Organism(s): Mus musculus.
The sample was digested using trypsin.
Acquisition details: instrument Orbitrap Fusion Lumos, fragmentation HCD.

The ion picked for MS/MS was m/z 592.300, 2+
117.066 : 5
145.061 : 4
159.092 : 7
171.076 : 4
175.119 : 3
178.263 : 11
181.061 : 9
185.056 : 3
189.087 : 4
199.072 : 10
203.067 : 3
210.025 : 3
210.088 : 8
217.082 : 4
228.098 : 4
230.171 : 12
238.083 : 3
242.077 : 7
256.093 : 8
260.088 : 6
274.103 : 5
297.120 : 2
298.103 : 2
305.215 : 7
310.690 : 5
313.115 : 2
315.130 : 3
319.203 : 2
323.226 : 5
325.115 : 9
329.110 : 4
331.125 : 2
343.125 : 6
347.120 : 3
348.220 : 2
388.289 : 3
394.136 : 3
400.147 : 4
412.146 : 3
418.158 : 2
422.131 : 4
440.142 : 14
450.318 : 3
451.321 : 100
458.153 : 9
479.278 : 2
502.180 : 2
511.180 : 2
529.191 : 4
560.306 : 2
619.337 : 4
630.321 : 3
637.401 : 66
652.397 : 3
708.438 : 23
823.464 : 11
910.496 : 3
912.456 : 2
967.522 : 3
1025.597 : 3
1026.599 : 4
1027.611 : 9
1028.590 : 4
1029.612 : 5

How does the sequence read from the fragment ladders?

Taking the precursor at m/z 592.300 with its charge of 2+, we get a neutral mass of 1182.585 Da.

y fragments, read from the C-terminus, starting with one water and one proton (19.018):
y1 451.321: +432.303 = K(+304.21)
y2 637.401: +186.080 = W
y3 708.438: +71.037 = A
y4 823.464: +115.026 = D
y5 910.496: +87.032 = S
y6 967.522: +57.026 = G
Gap from the last y ion to MH+: 216.07 = a gap that may be D + T, or E + S (this step gives no order)

The b series is read from the N-terminus and starts from a proton (1.007):
b2 217.082: +216.075 = a gap that may be D + T, or E + S (this step gives no order)
b3 274.103: +57.021 = G

What the steps support is {216.075}GSDAWK(+304.21); they leave the rest open.

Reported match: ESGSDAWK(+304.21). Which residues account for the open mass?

216.075 Da is ES, whose residues add up to 216.075.
Its calculated mass is 1182.584 Da, and the precursor gives 1182.585.

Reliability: near certain
Fragment ions: int SG-CO (117.066), int SG (145.061), imm(W) (159.092), int SD-H2O (185.056), a2 (189.087), b2-H2O (199.072), int SD (203.067), b2 (217.082), int GSD-H2O (242.077), b3-H2O (256.093), int GSD (260.088), b3 (274.103), whole tag (305.215), int GSDA (331.125), b4-H2O (343.125), int SGSD (347.120), y1 (451.321), b5-H2O (458.153), b6-H2O (529.191), y2 (637.401), y3 (708.438), y4 (823.464), y5 (910.496), y6 (967.522)